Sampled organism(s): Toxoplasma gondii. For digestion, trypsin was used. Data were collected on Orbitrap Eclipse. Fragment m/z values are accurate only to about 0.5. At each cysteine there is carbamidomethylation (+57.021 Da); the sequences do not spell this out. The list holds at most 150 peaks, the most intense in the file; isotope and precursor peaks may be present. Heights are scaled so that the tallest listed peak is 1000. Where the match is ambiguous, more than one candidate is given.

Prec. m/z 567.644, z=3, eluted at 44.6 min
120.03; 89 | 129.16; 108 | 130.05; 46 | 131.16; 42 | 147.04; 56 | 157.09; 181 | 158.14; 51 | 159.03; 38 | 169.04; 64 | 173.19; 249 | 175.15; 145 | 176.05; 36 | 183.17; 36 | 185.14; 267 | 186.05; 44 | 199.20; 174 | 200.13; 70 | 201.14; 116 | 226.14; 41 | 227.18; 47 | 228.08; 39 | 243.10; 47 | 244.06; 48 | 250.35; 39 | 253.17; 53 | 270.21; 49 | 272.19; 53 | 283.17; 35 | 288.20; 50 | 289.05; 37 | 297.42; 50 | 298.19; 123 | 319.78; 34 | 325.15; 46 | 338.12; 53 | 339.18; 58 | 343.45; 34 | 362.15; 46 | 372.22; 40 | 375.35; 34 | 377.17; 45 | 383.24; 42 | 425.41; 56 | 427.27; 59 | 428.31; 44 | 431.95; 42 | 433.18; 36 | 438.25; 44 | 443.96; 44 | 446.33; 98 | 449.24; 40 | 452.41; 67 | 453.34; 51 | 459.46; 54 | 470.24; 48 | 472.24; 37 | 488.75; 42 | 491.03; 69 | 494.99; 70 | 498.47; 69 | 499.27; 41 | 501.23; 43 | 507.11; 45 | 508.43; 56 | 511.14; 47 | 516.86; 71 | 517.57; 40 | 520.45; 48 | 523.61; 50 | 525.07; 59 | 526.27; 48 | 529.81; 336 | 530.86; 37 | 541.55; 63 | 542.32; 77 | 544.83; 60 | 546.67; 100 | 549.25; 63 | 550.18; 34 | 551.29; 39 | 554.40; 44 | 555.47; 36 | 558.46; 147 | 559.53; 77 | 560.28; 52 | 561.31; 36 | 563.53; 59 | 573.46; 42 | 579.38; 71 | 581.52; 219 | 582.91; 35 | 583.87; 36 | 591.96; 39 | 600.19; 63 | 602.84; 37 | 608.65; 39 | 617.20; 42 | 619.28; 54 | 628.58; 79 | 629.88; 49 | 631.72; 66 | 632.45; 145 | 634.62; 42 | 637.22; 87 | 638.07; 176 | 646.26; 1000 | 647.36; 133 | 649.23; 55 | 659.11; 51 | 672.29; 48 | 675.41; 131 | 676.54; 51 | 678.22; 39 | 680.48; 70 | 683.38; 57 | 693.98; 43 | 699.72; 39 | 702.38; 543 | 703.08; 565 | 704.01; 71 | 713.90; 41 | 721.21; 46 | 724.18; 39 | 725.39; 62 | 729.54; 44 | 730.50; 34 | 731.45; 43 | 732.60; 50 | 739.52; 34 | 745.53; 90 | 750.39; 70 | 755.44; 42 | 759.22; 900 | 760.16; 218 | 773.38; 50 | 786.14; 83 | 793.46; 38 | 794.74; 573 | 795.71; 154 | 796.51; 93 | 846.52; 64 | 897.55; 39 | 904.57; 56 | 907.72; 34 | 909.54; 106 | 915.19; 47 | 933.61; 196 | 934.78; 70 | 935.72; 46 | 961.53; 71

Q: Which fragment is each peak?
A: 175.15 is y1, 675.41 is y5, 581.52 is y9(2+), 646.26 is y10(2+), 702.38 is y11(2+), 759.22 is y12(2+), 794.74 is y13(2+), 185.14 is b2, 298.19 is b3, 157.09 is a2 or y1-18, 676.54 is y5 M+1

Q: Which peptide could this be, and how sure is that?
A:
1) LALIEEEIDSEKRR: 99%

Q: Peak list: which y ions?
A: y1, y5, y9, y10, y11, y12 and y13.

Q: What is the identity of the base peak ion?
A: m/z 646.26 is identified as y10(2+), representing the last 10 residues (EEEIDSEKRR), charge 2+.

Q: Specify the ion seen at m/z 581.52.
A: m/z 581.52 = y9(2+); the last 9 residues (EEIDSEKRR), charge 2+.